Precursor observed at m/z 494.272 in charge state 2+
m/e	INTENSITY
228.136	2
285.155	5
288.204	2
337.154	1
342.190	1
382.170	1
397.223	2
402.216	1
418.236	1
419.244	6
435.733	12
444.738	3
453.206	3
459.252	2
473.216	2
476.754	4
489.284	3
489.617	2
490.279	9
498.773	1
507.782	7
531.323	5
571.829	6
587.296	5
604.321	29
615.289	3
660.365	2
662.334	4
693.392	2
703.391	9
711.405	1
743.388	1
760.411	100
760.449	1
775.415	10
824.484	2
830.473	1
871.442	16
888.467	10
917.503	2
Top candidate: VQGVNAMIR
Reliability: 99%
Lower-ranked matches: -
Modified residues: none | Chemical formula: C41H74N14O12S | Calculated mass: 986.5331 Da | Backbone bonds with an ion: 7 of 8 | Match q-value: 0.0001 | Residues whose order the peaks leave open: I8-R9
Annotation: 760.411 y7, 604.321 y5, 871.442 y8-NH3, 888.467 y8, 703.391 y6, 490.279 y4, 419.244 y3, 285.155 b3, 587.296 y5-NH3, 444.738 y8(2+), 228.136 b2, 288.204 y2, 402.216 y3-NH3, 743.388 y7-NH3

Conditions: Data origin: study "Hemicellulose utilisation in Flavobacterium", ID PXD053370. The biological source of the sample is Flavobacterium sp. F52. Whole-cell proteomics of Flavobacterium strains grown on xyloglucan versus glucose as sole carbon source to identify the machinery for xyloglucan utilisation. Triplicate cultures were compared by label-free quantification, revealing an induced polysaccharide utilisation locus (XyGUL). Recorded for this sample: material: whole cells; medium: minimal A medium with glucose. Peptides were generated by digestion with trypsin. Recorded on Orbitrap Fusion.